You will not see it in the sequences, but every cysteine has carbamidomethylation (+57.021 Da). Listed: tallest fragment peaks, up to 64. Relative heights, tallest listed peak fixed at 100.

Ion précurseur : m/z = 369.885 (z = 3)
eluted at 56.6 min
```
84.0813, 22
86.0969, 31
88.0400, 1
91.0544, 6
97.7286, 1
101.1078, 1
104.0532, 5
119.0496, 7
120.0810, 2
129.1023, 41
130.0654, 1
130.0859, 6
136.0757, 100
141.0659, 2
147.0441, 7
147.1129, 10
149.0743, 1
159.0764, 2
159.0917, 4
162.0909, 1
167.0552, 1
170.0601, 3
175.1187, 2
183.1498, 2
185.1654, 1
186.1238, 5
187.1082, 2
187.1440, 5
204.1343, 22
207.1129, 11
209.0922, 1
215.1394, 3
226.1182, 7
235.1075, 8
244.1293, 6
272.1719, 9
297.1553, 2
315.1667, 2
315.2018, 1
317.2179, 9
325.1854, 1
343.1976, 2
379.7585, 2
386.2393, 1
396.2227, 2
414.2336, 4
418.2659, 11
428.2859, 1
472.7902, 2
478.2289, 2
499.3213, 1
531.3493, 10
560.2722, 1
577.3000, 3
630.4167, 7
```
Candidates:
#1 YADKVITLGK (0.99)
Modified residues: none | Chemical formula: C51H86N12O15 | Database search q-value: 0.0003 | Precursor neutral mass: 1106.633 Da | Residues whose order the peaks leave open: none
Annotation:
| m/z | ion |
|---|---|
| 136.0757 | immonium Y |
| 129.1023 | y_1-H2O+ |
| 86.0969 | immonium L/I |
| 204.1343 | y_2+ |
| 84.0813 | immonium K-NH3 |
| 418.2659 | y_4+ |
| 207.1129 | a_2+ |
| 531.3493 | y_5+ |
| 147.1129 | y_1+ |
| 317.2179 | y_3+ |
| 235.1075 | b_2+ |
| 630.4167 | y_6+ |
| 130.0859 | y_1-NH3+ |
| 244.1293 | internal DK |
| 186.1238 | y_2-H2O+ |
| 187.1440 | internal IT-CO |
| 414.2336 | internal ADKV |
| 577.3000 | b_5+ |
| 215.1394 | internal IT |
| 396.2227 | b_7++ |
| 343.1976 | internal DKV |
| 478.2289 | b_4+ |
| 379.7585 | y_7++ |
| 187.1082 | y_2-NH3+ |
| 315.1667 | internal ADK |
| 472.7902 | y_9++ |
| 560.2722 | b_5-NH3+ |
| 88.0400 | immonium D |
| 101.1078 | immonium K |

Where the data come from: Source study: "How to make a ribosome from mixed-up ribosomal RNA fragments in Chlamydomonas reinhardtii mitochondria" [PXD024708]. In terms of species, the sample is from Chlamydomonas reinhardtii. Peptides were generated by digestion with trypsin. Which instrument? Q Exactive.